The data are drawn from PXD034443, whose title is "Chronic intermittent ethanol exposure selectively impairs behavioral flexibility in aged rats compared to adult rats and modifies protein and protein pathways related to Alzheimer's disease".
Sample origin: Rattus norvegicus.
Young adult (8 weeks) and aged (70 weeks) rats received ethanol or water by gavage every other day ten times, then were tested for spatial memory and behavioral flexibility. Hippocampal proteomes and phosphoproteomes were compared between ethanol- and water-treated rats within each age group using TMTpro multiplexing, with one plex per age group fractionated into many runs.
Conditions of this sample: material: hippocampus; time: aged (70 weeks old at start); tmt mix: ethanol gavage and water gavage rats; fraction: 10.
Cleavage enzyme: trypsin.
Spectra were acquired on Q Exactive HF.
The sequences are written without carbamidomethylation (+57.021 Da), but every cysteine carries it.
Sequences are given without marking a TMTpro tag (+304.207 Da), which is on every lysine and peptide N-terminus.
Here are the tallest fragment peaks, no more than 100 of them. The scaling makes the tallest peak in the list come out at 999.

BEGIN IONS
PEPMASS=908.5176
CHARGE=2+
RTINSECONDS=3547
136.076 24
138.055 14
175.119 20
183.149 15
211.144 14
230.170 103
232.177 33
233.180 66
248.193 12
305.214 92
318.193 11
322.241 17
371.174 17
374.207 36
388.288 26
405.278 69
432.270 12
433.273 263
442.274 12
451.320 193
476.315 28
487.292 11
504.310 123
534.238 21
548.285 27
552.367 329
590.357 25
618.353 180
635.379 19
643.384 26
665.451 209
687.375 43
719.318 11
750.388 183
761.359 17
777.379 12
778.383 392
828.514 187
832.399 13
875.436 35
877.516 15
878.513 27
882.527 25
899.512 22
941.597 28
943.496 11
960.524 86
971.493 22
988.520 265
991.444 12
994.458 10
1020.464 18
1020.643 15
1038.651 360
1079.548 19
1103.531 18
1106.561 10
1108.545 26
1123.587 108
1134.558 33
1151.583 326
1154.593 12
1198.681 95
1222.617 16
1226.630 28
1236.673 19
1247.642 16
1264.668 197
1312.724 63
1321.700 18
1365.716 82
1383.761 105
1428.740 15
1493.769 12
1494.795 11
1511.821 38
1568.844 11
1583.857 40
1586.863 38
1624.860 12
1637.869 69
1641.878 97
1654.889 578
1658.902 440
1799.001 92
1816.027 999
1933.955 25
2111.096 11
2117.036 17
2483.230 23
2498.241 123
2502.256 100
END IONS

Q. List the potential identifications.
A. QANCPLYITK - 0.99

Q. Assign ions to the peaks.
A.
* 1816.027 = precursor
* 778.383 = b4
* 1038.651 = y6
* 552.367 = y2
* 1151.583 = b7
* 988.520 = b6
* 433.273 = b1
* 665.451 = y3
* 1264.668 = b8
* 451.320 = y1
* 828.514 = y4
* 750.388 = a4
* 618.353 = b3
* 504.310 = b2
* 1123.587 = a7
* 1383.761 = y9
* 1198.681 = y7
* 305.214 = cleaved tag
* 960.524 = a6
* 1365.716 = b9
* 405.278 = a1
* 1312.724 = y8
* 374.207 = PLY internal
* 875.436 = b5
* 1134.558 = b7-NH3
* 476.315 = a2
* 941.597 = y5
* 590.357 = a3
* 136.076 = imm. Y
* 899.512 = precursor-H2O^2+
* 971.493 = b6-NH3
* 534.238 = CPLY internal
* 1236.673 = a8
* 371.174 = CPL internal
* 761.359 = b4-NH3
* 1247.642 = b8-NH3
* 183.149 = PL-CO internal
* 1020.643 = y6-H2O
* 211.144 = PL internal
* 487.292 = PLYI internal